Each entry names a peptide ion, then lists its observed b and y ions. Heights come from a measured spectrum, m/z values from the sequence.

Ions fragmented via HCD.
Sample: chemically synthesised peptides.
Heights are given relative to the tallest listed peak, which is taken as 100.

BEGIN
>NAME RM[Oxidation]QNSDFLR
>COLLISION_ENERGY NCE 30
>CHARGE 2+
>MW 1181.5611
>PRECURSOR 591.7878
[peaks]
175.12  55.2 [y1]
288.20  2.2 [y2]
374.66  1.8 [b6++]
435.27  100.0 [y3]
637.33  2.7 [y5]
748.30  49.2 [b6]
879.43  7.0 [y7]
895.37  17.1 [b7]
1008.46  15.4 [b8]
1026.47  3.4 [y8]
END

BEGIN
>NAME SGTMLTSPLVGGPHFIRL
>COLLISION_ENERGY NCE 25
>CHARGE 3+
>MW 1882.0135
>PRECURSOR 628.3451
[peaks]
132.10  0.7 [y1]
145.06  1.5 [b2]
246.11  24.4 [b3]
288.20  2.7 [y2]
377.15  11.1 [b4]
391.74  0.6 [y6++]
401.29  2.5 [y3]
448.76  3.0 [y8++]
490.23  11.1 [b5]
498.29  6.8 [y9++]
548.36  2.3 [y4]
554.83  1.7 [y10++]
591.28  2.9 [b6]
603.36  59.7 [y11++]
646.88  49.9 [y12++]
697.40  100.0 [y13++]
753.94  59.4 [y14++]
782.47  2.4 [y6]
819.46  19.8 [y15++]
839.49  4.0 [y7]
869.99  0.6 [y16++]
896.51  19.2 [y8]
995.58  5.7 [y9]
1108.66  0.7 [y10]
1205.72  1.9 [y11]
END

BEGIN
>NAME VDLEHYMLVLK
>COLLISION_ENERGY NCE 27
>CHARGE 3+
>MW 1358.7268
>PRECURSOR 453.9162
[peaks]
147.11  14.0 [y1]
215.10  10.2 [b2]
260.20  14.3 [y2]
297.65  0.6 [b5++]
328.19  0.4 [b3]
359.27  3.7 [y3]
383.73  0.4 [y6++]
452.26  29.1 [y7++]
472.35  3.9 [y4]
501.24  1.0 [b8++]
516.78  9.6 [y8++]
573.32  30.3 [y9++]
594.29  0.9 [b5]
603.39  6.6 [y5]
630.84  100.0 [y10++]
766.45  14.8 [y6]
888.39  1.8 [b7]
1001.48  13.7 [b8]
1032.55  4.3 [y8]
1100.54  0.4 [b9]
END

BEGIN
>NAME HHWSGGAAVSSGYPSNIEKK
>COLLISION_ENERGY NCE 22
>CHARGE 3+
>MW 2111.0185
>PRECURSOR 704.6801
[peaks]
147.11  18.8 [y1]
275.13  25.2 [b2]
275.21  9.2 [y2]
367.16  8.9 [b7++]
402.68  30.5 [b8++]
408.23  14.2 [y7++]
452.21  19.9 [b9++]
495.73  14.5 [b10++]
567.76  10.0 [b12++]
605.31  15.7 [y11++]
649.29  17.7 [b13++]
804.35  32.8 [b8]
815.46  62.5 [y7]
826.42  16.9 [y17++]
903.42  16.3 [b9]
919.46  100.0 [y18++]
987.99  16.4 [y19++]
1035.55  11.9 [y9]
1122.58  15.4 [y10]
1134.51  15.6 [b12]
1209.61  26.5 [y11]
1297.57  9.1 [b13]
END

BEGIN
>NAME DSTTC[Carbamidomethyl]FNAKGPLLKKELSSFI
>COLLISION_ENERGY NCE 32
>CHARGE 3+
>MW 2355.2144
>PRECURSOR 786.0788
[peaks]
132.10  83.8 [y1]
203.07  74.2 [b2]
279.17  100.0 [y2]
366.20  3.5 [y3]
405.16  12.0 [b4]
453.23  4.9 [y4]
532.82  3.7 [y9++]
565.19  6.2 [b5]
566.32  3.7 [y5]
637.89  5.8 [y11++]
666.40  14.4 [y12++]
730.45  6.8 [y13++]
765.97  12.4 [y14++]
822.99  23.0 [y15++]
896.52  36.1 [y16++]
897.34  7.3 [b8]
951.55  21.6 [y8]
976.54  52.8 [y17++]
1027.06  34.8 [y18++]
1039.53  12.7 [b19++]
1064.64  7.3 [y9]
1077.58  15.3 [y19++]
1082.46  7.6 [b10]
1113.07  8.6 [b20++]
1274.77  6.2 [y11]
1331.79  13.9 [y12]
END